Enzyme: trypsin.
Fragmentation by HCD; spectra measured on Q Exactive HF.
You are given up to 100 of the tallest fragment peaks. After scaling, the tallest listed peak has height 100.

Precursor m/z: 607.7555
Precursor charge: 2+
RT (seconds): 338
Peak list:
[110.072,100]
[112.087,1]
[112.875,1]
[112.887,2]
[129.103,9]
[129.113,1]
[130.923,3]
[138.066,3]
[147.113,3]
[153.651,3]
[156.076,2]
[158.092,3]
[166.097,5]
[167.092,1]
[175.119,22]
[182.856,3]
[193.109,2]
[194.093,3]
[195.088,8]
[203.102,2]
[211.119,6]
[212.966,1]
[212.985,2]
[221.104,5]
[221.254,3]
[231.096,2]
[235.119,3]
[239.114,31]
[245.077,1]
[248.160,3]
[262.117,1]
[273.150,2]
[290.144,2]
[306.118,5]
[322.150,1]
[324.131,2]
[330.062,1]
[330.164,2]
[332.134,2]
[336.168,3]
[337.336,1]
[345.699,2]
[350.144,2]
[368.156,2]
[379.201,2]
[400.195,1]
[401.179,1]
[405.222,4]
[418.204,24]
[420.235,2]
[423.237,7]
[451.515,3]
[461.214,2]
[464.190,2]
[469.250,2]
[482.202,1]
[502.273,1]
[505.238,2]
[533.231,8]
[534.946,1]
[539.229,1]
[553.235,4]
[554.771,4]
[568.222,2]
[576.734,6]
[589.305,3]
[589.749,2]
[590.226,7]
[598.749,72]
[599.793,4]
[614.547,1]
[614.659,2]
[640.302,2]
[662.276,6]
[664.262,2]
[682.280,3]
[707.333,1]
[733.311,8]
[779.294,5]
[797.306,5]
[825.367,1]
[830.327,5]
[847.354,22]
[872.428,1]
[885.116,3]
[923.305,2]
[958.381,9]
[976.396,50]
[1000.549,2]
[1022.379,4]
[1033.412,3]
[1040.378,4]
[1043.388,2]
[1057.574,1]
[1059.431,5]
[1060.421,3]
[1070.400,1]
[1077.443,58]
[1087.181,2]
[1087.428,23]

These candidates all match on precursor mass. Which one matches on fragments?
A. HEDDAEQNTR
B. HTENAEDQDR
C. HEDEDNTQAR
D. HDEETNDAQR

B, that is, HTENAEDQDR. Ion matches (b and y): 4 for A, 16 for B, 5 for C and 4 for D.

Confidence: very high, 99%
Interpreted peaks: y1 +R = 175.119, y2 +D = 290.144, y3 +Q = 418.204, y4 +D = 533.231, y5 +E = 662.276, y6 +A = 733.311, y7 +N = 847.354, y8 +E = 976.396, y9 +T = 1077.443, y9++ = 539.229, b2 +HT = 239.114, b3 +E = 368.156, b4 +N = 482.202, b5 +A = 553.235, b6 +E = 682.280, b7 +D = 797.306, y1-NH3 = 158.092, y3-H2O = 400.195, y3-NH3 = 401.179, y7-NH3 = 830.327, y8-H2O = 958.381, y9-H2O = 1059.431, y9-NH3 = 1060.421, b2-H2O = 221.104, b3-H2O = 350.144, b4-H2O = 464.190, b6-H2O = 664.262, b7-H2O = 779.294, b9-H2O = 1022.379, a2 = 211.119, p-H2O++ = 598.749, int(TE-CO) = 203.102, int(TE) = 231.096, int(ED) = 245.077, Imm-H = 110.072, Imm-R-NH3 = 112.087, Imm-R = 129.113